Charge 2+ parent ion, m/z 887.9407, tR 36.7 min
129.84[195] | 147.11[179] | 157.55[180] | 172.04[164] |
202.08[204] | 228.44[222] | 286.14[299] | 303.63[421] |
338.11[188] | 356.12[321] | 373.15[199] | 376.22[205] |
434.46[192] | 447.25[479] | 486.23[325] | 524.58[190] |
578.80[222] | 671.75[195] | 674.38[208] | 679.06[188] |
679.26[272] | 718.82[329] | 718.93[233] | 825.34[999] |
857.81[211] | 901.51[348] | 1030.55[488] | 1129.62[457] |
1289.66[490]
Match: SNGNLC[Carbamidomethyl]VENINIATQK (firm, 99%)
Precursor mass error: -0.6 ppm; Share of listed intensity explained: 45%; Bonds covered: 10 of 15; Protein: Serine protease K12H4.7 (DDB_G0293014, Q54CF7); Protein positions: 225-240; Organism: Dictyostelium discoideum; Neutral mass: 1773.867 Da; Order not fixed by the main ion series: S1-N2, G3-N4, N9-I10, N11-I12, T14-Q15
Ion assignments: 147.11 = y1 | 376.22 = y3 | 447.25 = y4 | 674.38 = y6 | 901.51 = y8 | 1030.55 = y9 | 1129.62 = y10 | 1289.66 = y11 | 202.08 = b2 | 373.15 = b4 | 486.23 = b5 | 356.12 = b4-NH3

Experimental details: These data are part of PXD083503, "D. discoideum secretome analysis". Sampled organism(s): Dictyostelium discoideum. The sample: material: culture supernatant (secretome); treatment: starvation; time: 6 h; medium: phosphate buffer-sorbitol with 100 µM CaCl2. The proteins were cleaved with trypsin. The instrument used was Q Exactive.